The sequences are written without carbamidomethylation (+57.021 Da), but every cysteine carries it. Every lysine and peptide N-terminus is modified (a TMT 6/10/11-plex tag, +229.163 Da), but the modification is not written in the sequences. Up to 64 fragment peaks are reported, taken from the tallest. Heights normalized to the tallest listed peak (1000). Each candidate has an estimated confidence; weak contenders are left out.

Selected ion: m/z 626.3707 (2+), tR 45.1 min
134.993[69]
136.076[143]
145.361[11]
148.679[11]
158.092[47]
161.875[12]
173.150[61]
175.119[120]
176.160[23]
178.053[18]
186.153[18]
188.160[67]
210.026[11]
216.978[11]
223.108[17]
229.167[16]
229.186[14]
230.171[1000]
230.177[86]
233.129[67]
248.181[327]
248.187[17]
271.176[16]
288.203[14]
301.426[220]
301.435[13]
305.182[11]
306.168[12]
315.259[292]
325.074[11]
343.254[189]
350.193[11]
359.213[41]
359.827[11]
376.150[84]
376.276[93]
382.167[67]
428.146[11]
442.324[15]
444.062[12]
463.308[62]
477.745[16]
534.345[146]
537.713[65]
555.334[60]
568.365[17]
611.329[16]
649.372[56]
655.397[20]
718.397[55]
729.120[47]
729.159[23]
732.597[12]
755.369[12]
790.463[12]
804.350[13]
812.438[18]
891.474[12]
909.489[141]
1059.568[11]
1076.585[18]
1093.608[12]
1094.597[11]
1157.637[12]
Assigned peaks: 230.171 is cleaved tag, 315.259 is a1, 343.254 is b1, 534.345 is y3, 136.076 is immonium Y, 909.489 is y6, 376.276 is y1, 376.150 is internal PYD, 463.308 is y2, 649.372 is y4, 718.397 is b4, 812.438 is y5, 891.474 is y6-18
Assignment: LPYDASK
Posterior probability: 0.99
Modified residues: only the fixed ones; Error: -0.6 ppm; Share of listed intensity explained: 55%; Bond coverage: 6 of 6; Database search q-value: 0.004; Observed mass: 1250.727 Da

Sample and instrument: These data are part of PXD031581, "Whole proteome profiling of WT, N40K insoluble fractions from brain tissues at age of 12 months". The sample material stems from Mus musculus. Enzymatic digestion was performed using trypsin. For these measurements the instrument was Q Exactive HF and fragmentation was done by HCD.